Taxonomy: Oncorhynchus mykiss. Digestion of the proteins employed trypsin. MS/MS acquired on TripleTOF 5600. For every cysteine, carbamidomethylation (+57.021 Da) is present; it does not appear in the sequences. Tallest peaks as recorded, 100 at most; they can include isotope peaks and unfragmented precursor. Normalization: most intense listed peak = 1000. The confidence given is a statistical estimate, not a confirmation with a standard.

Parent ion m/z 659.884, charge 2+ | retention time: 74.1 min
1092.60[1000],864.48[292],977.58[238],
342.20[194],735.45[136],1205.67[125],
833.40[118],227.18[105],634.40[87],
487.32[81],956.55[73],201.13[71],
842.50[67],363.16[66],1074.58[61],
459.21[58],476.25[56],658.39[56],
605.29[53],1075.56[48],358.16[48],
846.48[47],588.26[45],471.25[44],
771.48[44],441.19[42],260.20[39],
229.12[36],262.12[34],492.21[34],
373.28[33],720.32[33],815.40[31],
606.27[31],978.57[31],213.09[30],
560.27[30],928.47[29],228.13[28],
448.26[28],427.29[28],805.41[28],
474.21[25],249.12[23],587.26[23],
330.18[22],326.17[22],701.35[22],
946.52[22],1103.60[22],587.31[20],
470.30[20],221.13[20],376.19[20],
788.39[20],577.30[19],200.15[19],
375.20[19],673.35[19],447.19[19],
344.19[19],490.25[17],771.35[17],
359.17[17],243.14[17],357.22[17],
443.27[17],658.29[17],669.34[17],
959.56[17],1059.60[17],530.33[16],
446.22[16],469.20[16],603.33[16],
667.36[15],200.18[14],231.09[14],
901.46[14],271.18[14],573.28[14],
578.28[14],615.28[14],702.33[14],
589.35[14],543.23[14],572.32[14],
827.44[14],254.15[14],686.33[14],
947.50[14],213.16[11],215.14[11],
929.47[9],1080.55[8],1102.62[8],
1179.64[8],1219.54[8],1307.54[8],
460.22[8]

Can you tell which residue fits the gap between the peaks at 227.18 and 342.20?
Gap: 115.02 | Match: aspartate (D) | Residue mass: 115.03

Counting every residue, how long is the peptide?
It has 11 residues.

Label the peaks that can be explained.
internal-TF-CO (221.13); b2 (227.18); internal-ID (229.12); internal-LE (243.14); internal-TF (249.12); y2 (260.20); internal-FN (262.12); b3 (342.20); internal-DLE (358.16); internal-TFN (363.16); y3 (373.28); internal-FNL (375.20); y4-NH3 (470.30); internal-IDLE (471.25); y4 (487.32); internal-ETFN (492.21); y10 2+ (603.33); y5 (634.40); b6-H2O (667.36); y6 (735.45); y7-H2O (846.48); y7 (864.48); b8-H2O (928.47); b8-H2O iso1 (929.47); y8-H2O (959.56); y8 (977.58); y9-H2O (1074.58); y9-NH3 (1075.56); y9 (1092.60); y10 (1205.67)

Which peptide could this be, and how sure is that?
  IIDLETFNLLK 99%

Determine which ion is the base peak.
Peak at m/z 1092.60, assigned y9: the last 9 residues (DLETFNLLK), charge 1+.

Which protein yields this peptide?
Plectin b (A0A8C7UZJ9), residues 4544 to 4554 (other genes whose proteins hold it: 11).

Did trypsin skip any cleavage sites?
None present.

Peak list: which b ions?
b2 and b3.